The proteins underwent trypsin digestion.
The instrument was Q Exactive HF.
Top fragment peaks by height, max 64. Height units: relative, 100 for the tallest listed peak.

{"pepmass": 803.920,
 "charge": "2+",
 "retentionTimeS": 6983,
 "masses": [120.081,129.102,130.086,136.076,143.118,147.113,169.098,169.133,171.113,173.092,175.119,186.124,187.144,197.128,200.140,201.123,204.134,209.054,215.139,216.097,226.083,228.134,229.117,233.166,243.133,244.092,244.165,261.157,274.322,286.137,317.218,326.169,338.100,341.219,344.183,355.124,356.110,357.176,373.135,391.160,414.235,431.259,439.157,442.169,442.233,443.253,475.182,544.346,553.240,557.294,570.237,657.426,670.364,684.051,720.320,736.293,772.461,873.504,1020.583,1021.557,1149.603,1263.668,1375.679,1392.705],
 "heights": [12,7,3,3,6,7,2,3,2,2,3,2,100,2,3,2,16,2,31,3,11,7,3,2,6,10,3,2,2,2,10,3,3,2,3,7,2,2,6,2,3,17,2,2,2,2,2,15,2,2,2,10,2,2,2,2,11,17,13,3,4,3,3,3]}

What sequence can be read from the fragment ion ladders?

The precursor ion at m/z 803.920 carries charge 2+, so its neutral mass is 1605.825 Da.

In the y series, reading runs from the C-terminus and begins at water plus a proton (19.018):
y1 147.113: +128.095 = K
y2 204.134: +57.021 = G
y3 317.218: +113.084 = L/I
y4 431.259: +114.041 = N
y5 544.346: +113.087 = L/I
y6 657.426: +113.080 = L/I
y7 772.461: +115.035 = D
y8 873.504: +101.043 = T
y9 1020.583: +147.079 = F
y11 1263.668: +243.085 = perhaps D + Q, or E + N, or G + W (order unknown)
y12 1392.705: +129.037 = E
From the end of the y ladder to the whole peptide (MH+): 214.13 = perhaps L/I + T (order unknown)

b series, N-terminal residue first, counted from a proton (1.007):
b2 215.139: +214.132 = perhaps L/I + T (order unknown)
b3 344.183: +129.044 = E

So far the sequence reads [gap 214.132]E[gap 243.085]FTDLLNLGK, with masses in place of the unread parts. Read L as L or I.

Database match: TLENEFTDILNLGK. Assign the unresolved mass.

TL weighs 214.132, for the gap of 214.132.
NE weighs 243.086, for the gap of 243.085.
The whole peptide comes to 1605.825 Da, against 1605.825 measured.

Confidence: 99%
Peaks accounted for: 120.081 [imm F], 129.102 [y1-H2O], 130.086 [y1-NH3], 143.118 [internal LG-CO], 147.113 [y1], 171.113 [internal LG], 186.124 [y2-H2O], 187.144 [a2], 197.128 [b2-H2O], 200.140 [internal LN-CO], 201.123 [internal DI-CO], 204.134 [y2], 215.139 [b2], 216.097 [internal EN-CO], 226.083 [internal EN-H2O], 228.134 [internal LN], 229.117 [internal DI], 243.133 [internal LE], 244.092 [internal EN], 317.218 [y3], 326.169 [b3-H2O], 341.219 [internal ILN], 344.183 [b3], 355.124 [internal ENE-H2O], 357.176 [internal LEN], 373.135 [internal ENE], 391.160 [internal NEF], 414.235 [y4-NH3], 431.259 [y4], 443.253 [internal TDIL], 544.346 [y5], 570.237 [b5-NH3], 657.426 [y6], 772.461 [y7], 873.504 [y8], 1020.583 [y9], 1149.603 [y10], 1263.668 [y11], 1375.679 [y12-NH3], 1392.705 [y12]